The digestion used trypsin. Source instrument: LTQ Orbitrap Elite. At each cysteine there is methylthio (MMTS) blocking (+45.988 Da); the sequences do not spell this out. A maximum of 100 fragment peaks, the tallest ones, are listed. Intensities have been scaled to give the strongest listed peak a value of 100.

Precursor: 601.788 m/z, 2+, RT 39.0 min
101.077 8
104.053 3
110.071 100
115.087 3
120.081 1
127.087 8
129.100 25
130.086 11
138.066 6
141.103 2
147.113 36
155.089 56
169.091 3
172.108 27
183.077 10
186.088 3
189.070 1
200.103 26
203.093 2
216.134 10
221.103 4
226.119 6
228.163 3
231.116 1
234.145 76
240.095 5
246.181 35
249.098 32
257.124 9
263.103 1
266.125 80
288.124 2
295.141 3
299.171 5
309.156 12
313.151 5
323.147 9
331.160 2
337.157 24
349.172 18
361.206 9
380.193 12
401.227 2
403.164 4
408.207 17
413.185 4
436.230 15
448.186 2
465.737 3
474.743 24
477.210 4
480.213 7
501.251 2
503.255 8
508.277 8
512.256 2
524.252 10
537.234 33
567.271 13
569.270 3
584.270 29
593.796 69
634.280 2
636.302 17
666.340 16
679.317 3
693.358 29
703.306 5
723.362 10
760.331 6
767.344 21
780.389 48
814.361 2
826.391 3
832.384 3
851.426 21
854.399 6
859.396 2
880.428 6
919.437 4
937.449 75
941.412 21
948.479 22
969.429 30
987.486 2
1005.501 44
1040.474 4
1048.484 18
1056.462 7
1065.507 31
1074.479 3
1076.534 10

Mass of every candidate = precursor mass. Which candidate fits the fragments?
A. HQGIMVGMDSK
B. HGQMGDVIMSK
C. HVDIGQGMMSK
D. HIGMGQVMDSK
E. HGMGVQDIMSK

Selected: A, HQGIMVGMDSK.

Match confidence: 99%
Matched peaks: 110.071 is immonium H; 266.125 is b2; 234.145 is y2; 937.449 is y9; 147.113 is y1; 537.234 is y5; 249.098 is b2-NH3; 1065.507 is y10; 969.429 is b9; 767.344 is y7; 1048.484 is y10-NH3; 349.172 is y3; 636.302 is y6; 666.340 is b6; 436.230 is b4; 567.271 is b5; 130.086 is y1-NH3; 723.362 is b7; 524.252 is y10-H2O++; 216.134 is y2-H2O; 323.147 is b3; 1056.462 is b10; 480.213 is y4; 854.399 is b8; 880.428 is y8; 299.171 is internal QGI; 919.437 is y9-H2O; 403.164 is internal VGMD; 104.053 is immonium M; 186.088 is internal QG; 331.160 is y3-H2O; 231.116 is internal MV; 189.070 is internal GM